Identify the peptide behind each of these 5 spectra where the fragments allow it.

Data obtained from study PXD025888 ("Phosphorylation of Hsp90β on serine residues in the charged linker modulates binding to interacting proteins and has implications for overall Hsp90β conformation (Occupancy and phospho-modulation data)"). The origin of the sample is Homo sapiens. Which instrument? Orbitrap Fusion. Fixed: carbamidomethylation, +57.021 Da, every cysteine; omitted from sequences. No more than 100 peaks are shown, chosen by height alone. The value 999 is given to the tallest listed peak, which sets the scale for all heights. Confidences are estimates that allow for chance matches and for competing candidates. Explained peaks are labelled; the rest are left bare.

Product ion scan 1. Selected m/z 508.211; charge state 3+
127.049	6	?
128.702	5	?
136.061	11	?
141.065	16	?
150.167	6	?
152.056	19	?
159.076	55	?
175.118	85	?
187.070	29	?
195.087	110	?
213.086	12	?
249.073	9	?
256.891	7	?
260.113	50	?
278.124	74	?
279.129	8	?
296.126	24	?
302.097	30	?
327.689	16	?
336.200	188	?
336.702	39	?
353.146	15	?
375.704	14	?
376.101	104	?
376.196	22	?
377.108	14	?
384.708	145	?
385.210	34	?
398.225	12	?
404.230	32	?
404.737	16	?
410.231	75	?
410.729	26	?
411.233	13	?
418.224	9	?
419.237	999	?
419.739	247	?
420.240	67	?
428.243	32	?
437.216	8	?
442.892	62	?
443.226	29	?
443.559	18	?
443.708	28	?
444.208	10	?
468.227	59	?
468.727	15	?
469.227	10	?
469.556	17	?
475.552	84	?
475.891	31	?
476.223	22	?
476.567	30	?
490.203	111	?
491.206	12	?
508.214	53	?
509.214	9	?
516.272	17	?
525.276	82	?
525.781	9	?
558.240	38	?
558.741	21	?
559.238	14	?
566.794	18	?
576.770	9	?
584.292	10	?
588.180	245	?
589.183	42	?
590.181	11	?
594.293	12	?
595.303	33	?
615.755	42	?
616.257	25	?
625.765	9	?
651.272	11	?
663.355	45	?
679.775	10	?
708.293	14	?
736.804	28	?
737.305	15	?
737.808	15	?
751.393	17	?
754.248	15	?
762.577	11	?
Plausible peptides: unknown

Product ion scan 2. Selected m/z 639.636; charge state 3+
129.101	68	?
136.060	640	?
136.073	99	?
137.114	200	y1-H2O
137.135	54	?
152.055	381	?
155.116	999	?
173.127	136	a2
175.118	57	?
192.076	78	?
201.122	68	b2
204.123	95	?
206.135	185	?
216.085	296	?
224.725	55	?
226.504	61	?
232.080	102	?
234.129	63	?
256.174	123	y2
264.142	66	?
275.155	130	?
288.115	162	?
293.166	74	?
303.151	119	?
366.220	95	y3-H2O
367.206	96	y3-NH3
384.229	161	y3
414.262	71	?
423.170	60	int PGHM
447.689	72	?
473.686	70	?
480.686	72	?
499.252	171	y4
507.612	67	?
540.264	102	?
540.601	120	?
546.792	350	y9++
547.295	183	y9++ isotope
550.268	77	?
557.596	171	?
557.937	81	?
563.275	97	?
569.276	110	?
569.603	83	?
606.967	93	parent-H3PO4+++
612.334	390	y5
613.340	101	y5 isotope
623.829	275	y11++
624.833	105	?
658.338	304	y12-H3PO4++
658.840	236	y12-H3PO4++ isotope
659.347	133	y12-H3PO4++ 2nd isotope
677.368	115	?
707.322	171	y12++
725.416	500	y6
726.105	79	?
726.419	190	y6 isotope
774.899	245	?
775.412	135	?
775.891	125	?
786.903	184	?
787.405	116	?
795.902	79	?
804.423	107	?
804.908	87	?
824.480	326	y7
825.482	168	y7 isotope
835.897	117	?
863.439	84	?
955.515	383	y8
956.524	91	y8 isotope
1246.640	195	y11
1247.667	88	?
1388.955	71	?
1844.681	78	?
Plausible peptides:
#1 ISS[Phospho]K[Label:13C(6)15N(2)]S[Phospho]PGHMVILDQTK[Label:13C(6)15N(2)] (confidence 0.80)
#2 IS[Phospho]SK[Label:13C(6)15N(2)]S[Phospho]PGHMVILDQTK[Label:13C(6)15N(2)] (confidence 0.20)

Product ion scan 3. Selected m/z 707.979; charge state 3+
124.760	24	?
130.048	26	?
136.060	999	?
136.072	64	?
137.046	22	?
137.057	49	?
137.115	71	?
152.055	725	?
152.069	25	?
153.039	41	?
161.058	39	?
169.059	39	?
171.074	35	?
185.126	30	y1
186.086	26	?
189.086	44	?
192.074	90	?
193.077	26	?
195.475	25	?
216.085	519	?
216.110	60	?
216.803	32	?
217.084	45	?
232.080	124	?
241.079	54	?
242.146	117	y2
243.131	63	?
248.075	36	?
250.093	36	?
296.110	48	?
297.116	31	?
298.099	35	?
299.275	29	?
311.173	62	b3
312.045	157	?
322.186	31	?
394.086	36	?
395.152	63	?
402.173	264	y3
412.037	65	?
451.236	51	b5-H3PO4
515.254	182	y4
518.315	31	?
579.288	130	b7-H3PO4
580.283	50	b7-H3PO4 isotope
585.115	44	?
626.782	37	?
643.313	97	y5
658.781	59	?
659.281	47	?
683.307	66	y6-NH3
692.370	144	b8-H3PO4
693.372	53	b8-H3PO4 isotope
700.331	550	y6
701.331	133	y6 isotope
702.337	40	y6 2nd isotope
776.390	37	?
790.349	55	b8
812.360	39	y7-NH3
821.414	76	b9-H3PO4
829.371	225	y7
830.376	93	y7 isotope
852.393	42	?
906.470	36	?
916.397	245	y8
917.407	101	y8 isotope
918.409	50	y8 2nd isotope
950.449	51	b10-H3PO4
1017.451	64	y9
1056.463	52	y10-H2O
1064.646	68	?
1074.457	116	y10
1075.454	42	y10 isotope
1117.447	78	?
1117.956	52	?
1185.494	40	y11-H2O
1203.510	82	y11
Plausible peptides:
#1 SSK[Label:13C(6)15N(2)]S[Phospho]AGALEEGTSEGQLCGR[Label:13C(6)15N(4)] (confidence 0.60)
#2 S[Phospho]SK[Label:13C(6)15N(2)]SAGALEEGTSEGQLCGR[Label:13C(6)15N(4)] (confidence 0.20)
#3 SS[Phospho]K[Label:13C(6)15N(2)]SAGALEEGTSEGQLCGR[Label:13C(6)15N(4)] (confidence 0.15)

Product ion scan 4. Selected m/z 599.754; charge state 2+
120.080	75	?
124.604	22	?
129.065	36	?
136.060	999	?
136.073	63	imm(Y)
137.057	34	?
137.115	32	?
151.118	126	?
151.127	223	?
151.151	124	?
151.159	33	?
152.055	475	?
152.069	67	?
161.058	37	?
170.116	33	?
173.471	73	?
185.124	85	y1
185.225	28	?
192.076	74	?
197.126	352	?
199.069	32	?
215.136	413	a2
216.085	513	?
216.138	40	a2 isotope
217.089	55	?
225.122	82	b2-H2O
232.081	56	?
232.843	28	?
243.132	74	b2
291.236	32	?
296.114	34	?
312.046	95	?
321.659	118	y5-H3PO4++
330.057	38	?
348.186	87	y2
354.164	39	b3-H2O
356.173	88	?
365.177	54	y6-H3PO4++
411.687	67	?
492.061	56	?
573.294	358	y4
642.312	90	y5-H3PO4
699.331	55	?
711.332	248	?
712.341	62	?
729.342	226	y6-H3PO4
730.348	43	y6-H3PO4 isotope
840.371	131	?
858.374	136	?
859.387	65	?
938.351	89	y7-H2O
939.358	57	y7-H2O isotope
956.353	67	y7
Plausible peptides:
#1 EIESS[Phospho]PQYR[Label:13C(6)15N(4)] (confidence 0.95)

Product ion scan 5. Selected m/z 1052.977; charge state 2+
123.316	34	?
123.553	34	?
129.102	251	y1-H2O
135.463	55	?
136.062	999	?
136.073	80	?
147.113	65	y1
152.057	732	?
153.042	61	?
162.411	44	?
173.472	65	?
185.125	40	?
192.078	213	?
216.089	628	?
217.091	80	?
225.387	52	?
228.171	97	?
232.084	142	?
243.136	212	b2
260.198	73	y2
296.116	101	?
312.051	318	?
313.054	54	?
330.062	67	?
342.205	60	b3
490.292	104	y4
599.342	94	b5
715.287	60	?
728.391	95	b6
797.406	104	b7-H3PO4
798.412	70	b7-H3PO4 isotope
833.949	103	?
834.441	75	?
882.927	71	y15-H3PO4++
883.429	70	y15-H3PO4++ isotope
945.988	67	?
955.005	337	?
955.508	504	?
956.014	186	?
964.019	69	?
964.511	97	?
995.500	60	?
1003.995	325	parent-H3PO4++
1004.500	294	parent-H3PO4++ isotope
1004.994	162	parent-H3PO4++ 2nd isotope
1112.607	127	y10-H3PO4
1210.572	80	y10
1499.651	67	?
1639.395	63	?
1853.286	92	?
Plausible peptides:
#1 IEVKEES[Phospho]PQS[Phospho]KAETELK (confidence 0.95)